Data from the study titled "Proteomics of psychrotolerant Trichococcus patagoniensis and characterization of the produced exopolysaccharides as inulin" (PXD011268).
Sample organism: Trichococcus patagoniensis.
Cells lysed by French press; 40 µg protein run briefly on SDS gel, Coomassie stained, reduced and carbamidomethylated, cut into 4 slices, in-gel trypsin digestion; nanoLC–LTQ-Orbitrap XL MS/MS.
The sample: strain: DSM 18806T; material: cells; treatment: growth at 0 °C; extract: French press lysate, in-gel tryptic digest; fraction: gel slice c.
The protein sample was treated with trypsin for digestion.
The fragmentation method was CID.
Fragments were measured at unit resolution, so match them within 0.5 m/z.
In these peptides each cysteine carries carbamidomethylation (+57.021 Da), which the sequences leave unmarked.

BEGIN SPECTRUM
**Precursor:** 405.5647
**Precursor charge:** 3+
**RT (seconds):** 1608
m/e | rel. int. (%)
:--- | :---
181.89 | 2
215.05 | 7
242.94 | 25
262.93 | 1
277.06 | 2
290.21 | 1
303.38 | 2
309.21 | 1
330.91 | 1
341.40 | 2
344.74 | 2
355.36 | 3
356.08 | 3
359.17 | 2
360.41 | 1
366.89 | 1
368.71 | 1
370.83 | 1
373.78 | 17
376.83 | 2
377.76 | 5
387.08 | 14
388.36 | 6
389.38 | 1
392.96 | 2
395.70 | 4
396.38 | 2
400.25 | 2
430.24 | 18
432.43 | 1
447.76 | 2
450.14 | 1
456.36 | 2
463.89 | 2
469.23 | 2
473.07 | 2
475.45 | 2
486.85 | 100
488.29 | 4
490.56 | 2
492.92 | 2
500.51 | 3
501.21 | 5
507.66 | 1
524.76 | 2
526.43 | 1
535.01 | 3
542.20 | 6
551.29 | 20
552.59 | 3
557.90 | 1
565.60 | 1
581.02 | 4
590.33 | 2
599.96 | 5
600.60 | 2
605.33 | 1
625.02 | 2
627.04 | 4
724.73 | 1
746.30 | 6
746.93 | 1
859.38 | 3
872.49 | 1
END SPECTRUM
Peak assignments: {"y7": 746.30, "y7²⁺": 373.78, "y8 +L": 859.38, "y8²⁺": 430.24, "y9²⁺ +I": 486.85, "y10²⁺ +E": 551.29, "b2 +IE": 242.94, "b3 +I": 356.08, "a2": 215.05}
Best candidate: IEILGVDDGKR - 0.99
Calculated monoisotopic mass: 1213.6667 Da
Share of listed intensity explained: 60%
Backbone bonds with an ion: 4 of 10
Protein: DGQHR domain-containing protein (C8U37_10871, A0A2T5IL02)
Position in protein: 192-202
Protein's organism: Trichococcus patagoniensis